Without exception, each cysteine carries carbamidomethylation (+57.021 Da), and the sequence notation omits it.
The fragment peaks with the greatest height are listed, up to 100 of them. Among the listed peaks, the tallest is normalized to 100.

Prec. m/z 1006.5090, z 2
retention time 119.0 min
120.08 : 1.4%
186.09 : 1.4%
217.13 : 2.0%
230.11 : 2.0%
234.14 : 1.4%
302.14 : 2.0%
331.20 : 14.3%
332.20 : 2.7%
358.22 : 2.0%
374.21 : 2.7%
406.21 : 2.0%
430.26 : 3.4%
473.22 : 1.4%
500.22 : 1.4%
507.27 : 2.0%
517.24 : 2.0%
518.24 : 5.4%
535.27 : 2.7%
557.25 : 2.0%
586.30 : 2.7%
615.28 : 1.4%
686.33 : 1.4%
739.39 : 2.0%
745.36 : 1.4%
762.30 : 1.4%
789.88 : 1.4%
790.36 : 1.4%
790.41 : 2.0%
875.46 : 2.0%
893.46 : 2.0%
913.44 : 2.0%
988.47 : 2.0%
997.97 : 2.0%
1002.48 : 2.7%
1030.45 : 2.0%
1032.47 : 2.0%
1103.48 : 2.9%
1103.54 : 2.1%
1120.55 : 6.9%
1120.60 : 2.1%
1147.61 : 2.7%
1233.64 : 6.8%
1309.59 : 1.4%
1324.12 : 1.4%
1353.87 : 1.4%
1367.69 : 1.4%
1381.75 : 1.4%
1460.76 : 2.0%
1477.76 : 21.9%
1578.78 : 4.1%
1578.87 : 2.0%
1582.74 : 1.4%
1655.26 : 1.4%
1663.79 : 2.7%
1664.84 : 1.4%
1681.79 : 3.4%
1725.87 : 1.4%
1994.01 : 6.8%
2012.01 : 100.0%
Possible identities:
- QTGFTPFIGNGFSLDVPSK, 0.90
Modified residues: none | Precursor error: -0.8 ppm | Intensity explained: 63% | Cleavages seen: 9 of 18 | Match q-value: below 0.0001 | Precursor neutral mass: 2011.003 Da | Order not fixed by the main ion series: Q1-T2, P6-F7, I8-G11, F12-D15, S18-K19
Matched peaks:
234.14,y2
430.26,y4
1233.64,y12
1477.76,y14
739.39,y14(2+)
1578.78,y15
1725.87,y16
230.11,b2
1120.55,b11
1582.74,b15
1681.79,b16
875.46,y8-NH3
1103.54,y11-NH3
517.24,b5-H2O
615.28,b6-NH3
1663.79,b16-H2O
2012.01,precursor
120.08,immonium F

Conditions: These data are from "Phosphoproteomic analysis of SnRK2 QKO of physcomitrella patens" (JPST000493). Conditions of this sample: organism: Physcomitrella patens. The digest was prepared with trypsin. Acquisition instrument: TripleTOF 5600.